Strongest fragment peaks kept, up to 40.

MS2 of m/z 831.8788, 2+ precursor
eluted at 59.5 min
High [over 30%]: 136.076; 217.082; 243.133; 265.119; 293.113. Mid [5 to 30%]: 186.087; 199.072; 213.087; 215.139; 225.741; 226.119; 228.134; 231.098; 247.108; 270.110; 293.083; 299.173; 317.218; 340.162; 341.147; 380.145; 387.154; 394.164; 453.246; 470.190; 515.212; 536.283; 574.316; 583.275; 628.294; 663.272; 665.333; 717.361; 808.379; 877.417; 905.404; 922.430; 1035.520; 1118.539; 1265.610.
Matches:
#1 LEAGPDPQNITEYES, 90%
Theoretical neutral mass: 1661.7421 Da
Error: +0.6 ppm
Backbone bonds with an ion: 6 of 14
Protein: Plastid lipid-associated protein/fibrillin conserved domain-containing protein (LOC101263678, A0A3Q7FKZ2)
Order not shown by the fragments: L1-E2, A3-D6, P7-Q8, T11-E12, Y13-S15
Labelled peaks: imm(Y) 136.076 | int(PD) 213.087 | a2 215.139 | y2-H2O 217.082 | int(PQ) 226.119 | int(NI) 228.134 | int(TE) 231.098 | b2 243.133 | int(EY-CO) 265.119 | int(GPD) 270.110 | int(EY) 293.113 | int(PQN) 340.162 | int(DPQ) 341.147 | y3-H2O 380.145 | int(TEY) 394.164 | int(PQNI) 453.246 | b6 583.275 | b8 808.379 | b9-NH3 905.404 | b9 922.430 | b10 1035.520 | b11-H2O 1118.539 | b12 1265.610

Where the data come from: organism=Solanum lycopersicum. Enzyme used for proteolysis: trypsin. MS/MS acquired on Q Exactive.